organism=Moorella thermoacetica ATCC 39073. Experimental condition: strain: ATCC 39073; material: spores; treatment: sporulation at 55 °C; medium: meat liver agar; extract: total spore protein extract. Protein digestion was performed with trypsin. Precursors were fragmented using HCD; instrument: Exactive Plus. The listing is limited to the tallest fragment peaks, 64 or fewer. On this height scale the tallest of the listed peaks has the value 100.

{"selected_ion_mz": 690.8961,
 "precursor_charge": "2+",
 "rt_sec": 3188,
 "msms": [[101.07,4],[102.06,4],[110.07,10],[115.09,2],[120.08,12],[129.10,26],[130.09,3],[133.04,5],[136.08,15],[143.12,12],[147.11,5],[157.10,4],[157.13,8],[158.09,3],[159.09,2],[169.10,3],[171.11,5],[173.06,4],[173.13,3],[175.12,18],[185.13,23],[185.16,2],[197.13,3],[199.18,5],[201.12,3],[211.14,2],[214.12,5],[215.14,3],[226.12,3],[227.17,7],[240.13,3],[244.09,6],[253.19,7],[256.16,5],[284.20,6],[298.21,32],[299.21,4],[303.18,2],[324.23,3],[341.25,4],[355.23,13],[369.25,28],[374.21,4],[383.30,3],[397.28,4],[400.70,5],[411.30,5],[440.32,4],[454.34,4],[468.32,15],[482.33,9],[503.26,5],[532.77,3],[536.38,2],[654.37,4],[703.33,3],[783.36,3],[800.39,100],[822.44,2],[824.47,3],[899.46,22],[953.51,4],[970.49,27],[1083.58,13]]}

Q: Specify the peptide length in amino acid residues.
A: Peptide length = 13 residues.

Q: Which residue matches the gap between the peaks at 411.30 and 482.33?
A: Subtraction gives 71.03, which matches the residue mass of alanine (A) (71.04).

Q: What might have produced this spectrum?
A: LAILAVPAEEAQR
Est. probability: 99%

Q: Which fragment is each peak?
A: y7 at 800.39 | b3 at 298.21 | internal AILA at 369.25 | y9 at 970.49 | b2 at 185.13 | y8 at 899.46 | y1 at 175.12 | y10 at 1083.58 | internal AV-28 at 143.12 | b5 at 482.33 | a2 at 157.13 | internal IL at 227.17 | internal LAV at 284.20 | y7(2+) at 400.70 | internal IL-28 at 199.18 | y4 at 503.26 | b4 at 411.30 | internal AV at 171.11 | immonium E at 102.06 | immonium Q at 101.07 | y3 at 374.21 | internal ILAV at 397.28 | a5 at 454.34 | y7-17 at 783.36 | y6 at 703.33 | internal VP at 197.13 | internal PA at 169.10 | y1-17 at 158.09 | a4 at 383.30 | y2 at 303.18